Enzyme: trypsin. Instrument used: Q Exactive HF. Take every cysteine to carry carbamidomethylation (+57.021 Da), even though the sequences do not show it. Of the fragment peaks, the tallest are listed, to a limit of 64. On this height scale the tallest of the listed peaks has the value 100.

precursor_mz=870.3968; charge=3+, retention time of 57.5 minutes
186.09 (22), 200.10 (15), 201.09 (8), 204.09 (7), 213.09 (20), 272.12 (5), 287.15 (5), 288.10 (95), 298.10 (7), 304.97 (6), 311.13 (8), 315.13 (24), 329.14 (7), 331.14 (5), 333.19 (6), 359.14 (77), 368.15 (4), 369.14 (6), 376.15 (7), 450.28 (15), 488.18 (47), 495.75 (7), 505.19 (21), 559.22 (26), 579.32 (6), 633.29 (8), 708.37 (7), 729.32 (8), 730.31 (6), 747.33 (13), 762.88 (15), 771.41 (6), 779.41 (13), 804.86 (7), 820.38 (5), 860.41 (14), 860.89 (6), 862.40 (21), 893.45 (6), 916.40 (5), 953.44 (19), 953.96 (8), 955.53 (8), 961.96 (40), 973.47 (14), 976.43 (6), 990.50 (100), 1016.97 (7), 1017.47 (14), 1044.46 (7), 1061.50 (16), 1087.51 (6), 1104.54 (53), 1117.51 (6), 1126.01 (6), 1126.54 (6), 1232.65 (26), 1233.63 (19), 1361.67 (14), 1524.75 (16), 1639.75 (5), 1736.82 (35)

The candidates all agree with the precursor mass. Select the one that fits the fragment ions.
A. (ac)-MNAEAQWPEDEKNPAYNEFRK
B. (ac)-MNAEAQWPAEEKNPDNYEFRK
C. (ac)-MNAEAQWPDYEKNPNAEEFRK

Answer: C
Matching the b and y ions to the spectrum gives 12 for A, 12 for B and 22 for C.

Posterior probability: 99%
Peak annotations: 450.28 = y3, 579.32 = y4, 708.37 = y5, 779.41 = y6, 893.45 = y7, 990.50 = y8, 495.75 = y8++, 1104.54 = y9, 1232.65 = y10, 1361.67 = y11, 1524.75 = y12, 762.88 = y12++, 1639.75 = y13, 820.38 = y13++, 1736.82 = y14, 961.96 = y15++, 1061.50 = y17++, 1126.01 = y18++, 288.10 = b2, 359.14 = b3, 488.18 = b4, 559.22 = b5, 973.47 = y8-NH3, 1087.51 = y9-NH3, 860.41 = y14-NH3++, 953.44 = y15-NH3++, 1016.97 = y16-H2O++, 1017.47 = y16-NH3++, 1117.51 = y18-NH3++, 331.14 = a3, 186.09 = internal NA, 200.10 = internal AQ, 201.09 = internal AE, 213.09 = internal PD, 272.12 = internal AEA, 311.13 = internal EAQ-H2O, 315.13 = internal NAE, 329.14 = internal EAQ, 376.15 = internal PDY, 505.19 = internal PDYE, 633.29 = internal PDYEK, 747.33 = internal PDYEKN